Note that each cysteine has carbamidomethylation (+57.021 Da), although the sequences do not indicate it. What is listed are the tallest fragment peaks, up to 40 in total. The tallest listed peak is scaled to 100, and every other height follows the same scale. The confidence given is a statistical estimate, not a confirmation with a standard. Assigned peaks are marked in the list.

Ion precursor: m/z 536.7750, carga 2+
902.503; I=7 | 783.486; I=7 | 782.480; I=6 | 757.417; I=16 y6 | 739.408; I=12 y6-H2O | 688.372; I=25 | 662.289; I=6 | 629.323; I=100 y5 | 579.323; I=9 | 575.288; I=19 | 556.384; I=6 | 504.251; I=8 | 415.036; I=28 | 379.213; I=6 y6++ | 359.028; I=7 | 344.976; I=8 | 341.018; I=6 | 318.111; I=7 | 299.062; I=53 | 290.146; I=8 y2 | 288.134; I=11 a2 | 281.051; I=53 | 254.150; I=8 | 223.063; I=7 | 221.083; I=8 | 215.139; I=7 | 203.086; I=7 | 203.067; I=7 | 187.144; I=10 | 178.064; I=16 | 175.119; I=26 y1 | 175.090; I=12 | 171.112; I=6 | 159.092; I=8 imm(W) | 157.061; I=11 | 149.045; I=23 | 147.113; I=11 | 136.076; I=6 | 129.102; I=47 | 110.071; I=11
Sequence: EWKPLEDR
Confidence in the match: 0.98
Other contenders: none found
Mods: none
Molecular formula: C48H73N13O15
Calculated mass: 1071.5349 Da
Precursor mass error: +0.5 ppm
Matched intensity: 29%
From protein: Choline transporter-like protein (SLC44A1, A0AAA9T4C9)
Protein positions: 43-50
Species: Bos taurus
Measured neutral mass: 1071.535 Da
Residues whose order the peaks leave open: E1-W2, P4-E6

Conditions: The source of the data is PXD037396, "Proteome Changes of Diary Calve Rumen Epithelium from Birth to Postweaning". Sample origin: Bos taurus. Sample conditions: strain: Holstein; material: rumen epithelium. The sample was digested using trypsin. Instrument: Q Exactive HF (fragmentation by HCD).